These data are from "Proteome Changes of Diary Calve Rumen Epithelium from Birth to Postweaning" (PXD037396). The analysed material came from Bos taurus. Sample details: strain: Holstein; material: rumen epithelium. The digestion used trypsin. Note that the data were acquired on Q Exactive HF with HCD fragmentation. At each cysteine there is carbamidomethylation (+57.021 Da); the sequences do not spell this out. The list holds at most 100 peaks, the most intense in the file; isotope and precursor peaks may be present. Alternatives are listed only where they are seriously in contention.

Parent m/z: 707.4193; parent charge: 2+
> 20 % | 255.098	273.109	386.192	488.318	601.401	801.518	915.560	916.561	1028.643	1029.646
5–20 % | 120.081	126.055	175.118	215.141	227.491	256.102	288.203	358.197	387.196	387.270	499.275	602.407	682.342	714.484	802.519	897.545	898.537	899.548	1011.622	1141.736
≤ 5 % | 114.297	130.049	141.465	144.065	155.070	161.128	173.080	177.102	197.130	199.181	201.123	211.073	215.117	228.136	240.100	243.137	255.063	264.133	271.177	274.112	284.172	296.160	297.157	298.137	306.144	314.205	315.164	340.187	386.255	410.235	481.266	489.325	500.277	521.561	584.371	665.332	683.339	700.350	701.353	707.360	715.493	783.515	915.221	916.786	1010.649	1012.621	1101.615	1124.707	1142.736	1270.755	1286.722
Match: [Acetyl]-TELLNSILTVIR (almost certain)
Calculated mass: 1412.8239 Da; Cleavages seen: 11 of 11; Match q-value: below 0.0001; Stretches of unproven order: none
Peak assignments: 175.118 [y1] | 288.203 [y2] | 387.270 [y3] | 488.318 [y4] | 601.401 [y5] | 714.484 [y6] | 801.518 [y7] | 915.560 [y8] | 1028.643 [y9] | 1141.736 [y10] | 144.065 [b1] | 273.109 [b2] | 386.192 [b3] | 499.275 [b4] | 700.350 [b6] | 271.177 [y2-NH3] | 584.371 [y5-NH3] | 897.545 [y8-H2O] | 898.537 [y8-NH3] | 1011.622 [y9-NH3] | 1124.707 [y10-NH3] | 255.098 [b2-H2O] | 481.266 [b4-H2O] | 682.342 [b6-H2O] | 358.197 [a3] | 201.123 [SI internal] | 228.136 [LN internal] | 297.157 [LNS-H2O internal] | 314.205 [SIL internal] | 315.164 [LNS internal] | 256.102 [b2-H2O isotope] | 274.112 [b2 isotope] | 387.196 [b3 isotope] | 489.325 [y4 isotope] | 500.277 [b4 isotope] | 602.407 [y5 isotope] | 701.353 [b6 isotope] | 715.493 [y6 isotope] | 802.519 [y7 isotope] | 899.548 [y8-NH3 isotope] | 916.561 [y8 isotope] | 1012.621 [y9-NH3 isotope] | 1029.646 [y9 isotope] | 1142.736 [y10 isotope]